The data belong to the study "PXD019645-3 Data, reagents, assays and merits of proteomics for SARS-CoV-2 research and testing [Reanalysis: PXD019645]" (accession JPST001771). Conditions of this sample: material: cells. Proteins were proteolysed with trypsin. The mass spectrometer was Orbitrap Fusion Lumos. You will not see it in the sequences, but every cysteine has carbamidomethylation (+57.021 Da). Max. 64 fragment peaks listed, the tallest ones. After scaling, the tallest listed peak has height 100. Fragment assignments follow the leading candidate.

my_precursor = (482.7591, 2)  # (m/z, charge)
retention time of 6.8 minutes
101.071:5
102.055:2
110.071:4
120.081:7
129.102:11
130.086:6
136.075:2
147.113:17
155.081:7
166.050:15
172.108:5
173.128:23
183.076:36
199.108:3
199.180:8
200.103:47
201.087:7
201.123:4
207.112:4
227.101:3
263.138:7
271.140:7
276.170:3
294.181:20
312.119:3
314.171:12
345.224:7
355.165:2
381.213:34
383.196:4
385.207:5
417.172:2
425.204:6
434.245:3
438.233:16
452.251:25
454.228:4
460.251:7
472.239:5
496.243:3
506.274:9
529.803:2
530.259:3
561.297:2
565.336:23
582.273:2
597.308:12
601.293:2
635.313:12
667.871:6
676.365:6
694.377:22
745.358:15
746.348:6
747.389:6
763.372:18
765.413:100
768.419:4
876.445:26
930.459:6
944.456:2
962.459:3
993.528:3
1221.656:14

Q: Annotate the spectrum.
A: 101.071 immonium Q, 102.055 immonium E, 120.081 immonium F, 129.102 y_1-H2O+, 130.086 y_1-NH3+, 147.113 y_1+, 172.108 a_2+, 183.076 b_2-NH3+, 200.103 b_2+, 201.087 int. AE, 271.140 b_3+, 276.170 y_2-H2O+, 294.181 y_2+, 314.171 int. AEL, 381.213 y_3+, 385.207 int. AELA, 438.233 y_8-H2O++, 452.251 y_4+, 496.243 b_5-NH3+, 565.336 y_5+, 676.365 y_6-H2O+, 694.377 y_6+, 765.413 y_7+, 876.445 y_8-NH3+

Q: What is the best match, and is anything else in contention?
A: AQAELASFK
Confidence in the match: 99%